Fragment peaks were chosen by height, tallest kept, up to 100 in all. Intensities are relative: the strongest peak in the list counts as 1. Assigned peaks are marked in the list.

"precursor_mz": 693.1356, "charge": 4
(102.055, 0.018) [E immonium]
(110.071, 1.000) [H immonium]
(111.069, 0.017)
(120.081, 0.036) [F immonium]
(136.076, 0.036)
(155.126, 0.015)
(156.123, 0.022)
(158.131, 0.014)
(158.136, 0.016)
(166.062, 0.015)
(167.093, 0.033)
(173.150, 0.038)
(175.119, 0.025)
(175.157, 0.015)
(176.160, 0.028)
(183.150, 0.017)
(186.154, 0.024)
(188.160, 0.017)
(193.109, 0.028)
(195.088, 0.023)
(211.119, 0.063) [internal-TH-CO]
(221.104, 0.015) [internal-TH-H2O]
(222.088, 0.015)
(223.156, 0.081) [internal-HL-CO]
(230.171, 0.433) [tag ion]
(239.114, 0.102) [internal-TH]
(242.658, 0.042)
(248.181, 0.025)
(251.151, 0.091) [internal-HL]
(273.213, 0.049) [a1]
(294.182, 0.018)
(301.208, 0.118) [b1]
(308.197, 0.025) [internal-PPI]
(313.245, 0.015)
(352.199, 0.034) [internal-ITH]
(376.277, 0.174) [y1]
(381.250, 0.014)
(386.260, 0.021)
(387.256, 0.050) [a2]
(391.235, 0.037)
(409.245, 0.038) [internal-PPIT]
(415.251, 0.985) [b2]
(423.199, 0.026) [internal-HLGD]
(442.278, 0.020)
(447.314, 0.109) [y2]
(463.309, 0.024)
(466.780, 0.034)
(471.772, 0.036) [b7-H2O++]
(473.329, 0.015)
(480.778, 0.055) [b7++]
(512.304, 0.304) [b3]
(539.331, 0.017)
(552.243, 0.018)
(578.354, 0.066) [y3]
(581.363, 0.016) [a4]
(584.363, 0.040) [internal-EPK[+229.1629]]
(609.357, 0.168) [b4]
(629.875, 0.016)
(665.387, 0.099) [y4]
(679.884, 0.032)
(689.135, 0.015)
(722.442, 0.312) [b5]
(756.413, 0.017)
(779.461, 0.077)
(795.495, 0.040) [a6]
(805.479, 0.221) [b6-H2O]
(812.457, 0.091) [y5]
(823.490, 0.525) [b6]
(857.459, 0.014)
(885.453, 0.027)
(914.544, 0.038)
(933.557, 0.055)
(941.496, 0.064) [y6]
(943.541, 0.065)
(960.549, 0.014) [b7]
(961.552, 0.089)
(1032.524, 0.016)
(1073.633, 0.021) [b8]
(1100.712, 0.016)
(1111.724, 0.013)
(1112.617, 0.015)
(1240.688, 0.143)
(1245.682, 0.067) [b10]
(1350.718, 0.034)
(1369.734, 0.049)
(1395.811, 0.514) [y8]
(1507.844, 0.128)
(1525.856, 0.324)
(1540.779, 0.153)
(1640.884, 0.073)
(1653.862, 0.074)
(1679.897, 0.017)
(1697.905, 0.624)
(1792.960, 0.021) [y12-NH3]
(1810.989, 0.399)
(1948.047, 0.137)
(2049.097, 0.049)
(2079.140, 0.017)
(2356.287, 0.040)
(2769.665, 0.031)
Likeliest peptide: [+229.1629]-ANPPITHLGDEPK[+229.1629]EFSMAK[+229.1629]
How sure: high
Formula: C116[13C]12H204N27[15N]3O35S; Mass error: -0.2 ppm; Backbone bonds with an ion: 16 of 18; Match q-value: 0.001; Source protein: Supervillin (SVIL, O95425); Organism: Homo sapiens; Precursor neutral mass: 2768.513 Da; Order taken from the database: G9-D10, P12-K13

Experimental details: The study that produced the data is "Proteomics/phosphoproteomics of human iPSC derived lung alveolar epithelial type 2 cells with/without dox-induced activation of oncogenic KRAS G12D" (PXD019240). Organism(s): Homo sapiens. Human iPSC-derived alveolar epithelial type 2 cells (iAEC2s) engineered with a doxycycline-inducible oncogenic KRAS G12D cassette were used to model the earliest events of lung adenocarcinoma initiation. Dox-exposed and vehicle-exposed cells were compared by TMT-labelled deep proteomics and phosphoproteomics; all eight samples were pooled in one TMT set, so every run holds both conditions. Conditions of this sample: strain: iPSC line with NKX2-1 GFP and SFTPC tdTomato reporters; material: iPSC-derived alveolar epithelial type 2 cells; genotype: doxycycline-inducible KRAS G12D in AAVS1; extract: whole proteome; tmt mix: doxycycline vs vehicle. Peptides were produced with trypsin as the protease. The data come from Q Exactive HF-X. Processing: isotope clusters collapsed and converted to charge 1; other peaks left as measured.